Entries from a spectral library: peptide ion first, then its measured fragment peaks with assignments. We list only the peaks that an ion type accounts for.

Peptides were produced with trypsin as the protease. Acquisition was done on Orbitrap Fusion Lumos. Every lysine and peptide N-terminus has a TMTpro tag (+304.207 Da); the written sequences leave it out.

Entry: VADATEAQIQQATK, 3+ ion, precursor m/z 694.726
200.103 16 internal AQ
213.086 6 internal TE-H2O
231.097 8 internal TE
242.150 11 internal QI
257.123 8 internal QQ
276.687 5 y2 2+
305.214 12 tag ion
367.230 9 y4-H2O 2+
370.208 9 internal QIQ
404.282 25 b1
431.258 20 y5-H2O 2+
451.320 62 y1
475.319 17 b2
552.367 100 y2
590.346 50 b3
605.391 10 y3-H2O
623.404 83 y3
661.384 56 b4
733.450 8 y4-H2O
734.436 27 y4-NH3
744.420 47 b5-H2O
751.462 42 y4
762.431 55 b5
861.507 9 y5-H2O
862.495 27 y5-NH3
873.458 11 b6-H2O
879.522 28 y5
891.472 75 b6
962.509 60 b7
992.604 10 y6
1062.575 8 a8
1090.568 63 b8
1203.651 11 b9
Probability: 99%

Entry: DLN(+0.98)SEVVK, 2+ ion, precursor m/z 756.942
305.214 12 tag ion
420.241 61 b1
431.177 2 internal N(+0.98)SEV
451.320 69 y1
505.330 8 a2
533.325 28 b2
550.388 33 y2
648.352 100 b3
649.457 21 y3
735.386 11 b4
747.936 16 parent-H2O 2+
778.497 11 y4
836.433 4 a5
846.419 2 b5-H2O
847.523 3 y5-H2O
864.425 23 b5
865.530 86 y5
935.497 9 a6
945.492 4 b6-H2O
963.493 34 b6
980.556 34 y6
1034.567 4 a7
1044.550 3 b7-H2O
1062.563 33 b7
1093.640 23 y7
Probability: 99%

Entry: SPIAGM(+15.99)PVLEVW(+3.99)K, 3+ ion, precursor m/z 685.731
451.320 100 y1
602.385 22 b3
641.395 59 y2
673.418 15 b4
730.441 64 b5
740.463 33 y3
813.478 20 b6-CH4SO
869.503 29 y4
877.478 82 b6
982.586 19 y5
Probability: 90%

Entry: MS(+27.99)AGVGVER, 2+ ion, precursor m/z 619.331
175.119 100 y1
287.134 12 y2-NH3
304.160 9 y2
305.214 24 tag ion
436.254 21 b1
443.224 18 y4-NH3
460.248 15 y4
551.276 10 b2
559.320 11 y5
610.327 12 parent-H2O 2+
616.339 23 y6
622.318 12 b3
679.343 68 b4
687.376 20 y7
750.410 15 a5
778.410 41 b5
802.402 31 y8
835.429 82 b6
906.507 9 a7
934.502 17 b7
Probability: 90%